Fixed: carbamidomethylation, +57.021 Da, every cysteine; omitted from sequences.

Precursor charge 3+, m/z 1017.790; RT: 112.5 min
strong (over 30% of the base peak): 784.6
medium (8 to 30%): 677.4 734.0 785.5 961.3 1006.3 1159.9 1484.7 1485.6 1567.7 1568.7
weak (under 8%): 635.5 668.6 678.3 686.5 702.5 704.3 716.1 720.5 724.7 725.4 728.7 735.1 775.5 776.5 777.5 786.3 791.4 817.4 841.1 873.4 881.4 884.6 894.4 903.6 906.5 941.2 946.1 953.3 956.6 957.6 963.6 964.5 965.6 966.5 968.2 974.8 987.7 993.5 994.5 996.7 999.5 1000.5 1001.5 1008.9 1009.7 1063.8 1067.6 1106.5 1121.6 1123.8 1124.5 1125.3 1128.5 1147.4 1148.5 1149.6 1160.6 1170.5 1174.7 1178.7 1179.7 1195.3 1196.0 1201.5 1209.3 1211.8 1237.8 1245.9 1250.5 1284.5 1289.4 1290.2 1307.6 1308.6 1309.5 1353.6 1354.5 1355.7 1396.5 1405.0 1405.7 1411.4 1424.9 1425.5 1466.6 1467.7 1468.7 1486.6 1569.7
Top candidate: DTDKGFTEEFNSIPYGEQSDINCTVGK
Reliability: very strong
Calculated monoisotopic mass: 3050.3451 Da; Share of listed intensity explained: 44%; Cleavages seen: 8 of 26; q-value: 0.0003; Observed mass: 3050.348 Da
Ions assigned:
* 906.5 = y8
* 993.5 = y9
* 1121.6 = y10
* 1307.6 = y12
* 1567.7 = y14
* 784.6 = y14^2
* 894.4 = b8
* 1170.5 = b10
* 1284.5 = b11
* 1484.7 = b13
* 677.4 = b12-H2O^2
* 734.0 = b13-H2O^2
* 1006.3 = b9-NH3 or y18-H2O^2
* 1308.6 = y12 13C
* 1485.6 = b13 13C
* 1568.7 = y14 13C

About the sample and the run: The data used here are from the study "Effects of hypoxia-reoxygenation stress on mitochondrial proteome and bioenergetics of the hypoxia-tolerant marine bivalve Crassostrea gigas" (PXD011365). Source organism: Magallana gigas. Cleaved with trypsin. Ions fragmented via CID. The fragment scans are low resolution (about ±0.5 m/z).